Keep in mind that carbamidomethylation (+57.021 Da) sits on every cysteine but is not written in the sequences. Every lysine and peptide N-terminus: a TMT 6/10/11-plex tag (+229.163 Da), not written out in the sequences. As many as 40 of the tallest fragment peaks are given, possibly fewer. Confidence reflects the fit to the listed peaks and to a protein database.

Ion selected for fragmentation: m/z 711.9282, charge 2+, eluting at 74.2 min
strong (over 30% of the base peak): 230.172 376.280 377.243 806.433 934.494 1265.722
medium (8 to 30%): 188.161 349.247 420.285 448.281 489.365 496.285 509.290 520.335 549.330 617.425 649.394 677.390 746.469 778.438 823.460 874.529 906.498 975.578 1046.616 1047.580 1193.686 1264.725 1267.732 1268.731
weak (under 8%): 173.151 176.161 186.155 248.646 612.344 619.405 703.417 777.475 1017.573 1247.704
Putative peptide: FATQEQIK [almost certain]
Mods: only the fixed ones | Mass error: +9.4 ppm | Intensity explained: 68% | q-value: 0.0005 | From protein: UspA domain protein (Dhaf_0870, B8FX47) | Position in protein: 49-56
Ion assignments: intact tag = 230.17, y1 = 376.28, b6 = 934.49, b1 = 377.24, b5 = 806.43, b2 = 448.28, a1 = 349.25, b4 = 677.39, y7 = 1046.62, b3 = 549.33, y2 = 489.37, y3 = 617.43, y4 = 746.47, y6 = 975.58, b7 = 1047.58, a6 = 906.50, y5 = 874.53, a5 = 778.44, a2 = 420.29, a4 = 649.39, prec-NH3^2+ = 703.42

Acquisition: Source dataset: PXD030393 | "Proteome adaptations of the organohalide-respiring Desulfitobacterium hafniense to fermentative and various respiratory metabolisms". Derived from Desulfitobacterium hafniense DCB-2. Sample details: strain: DCB-2; material: cells; extract: OFF-Gel peptide fraction; fraction: 05. Proteolysis was carried out with trypsin. Note that the data were acquired on Orbitrap Fusion Lumos with HCD fragmentation.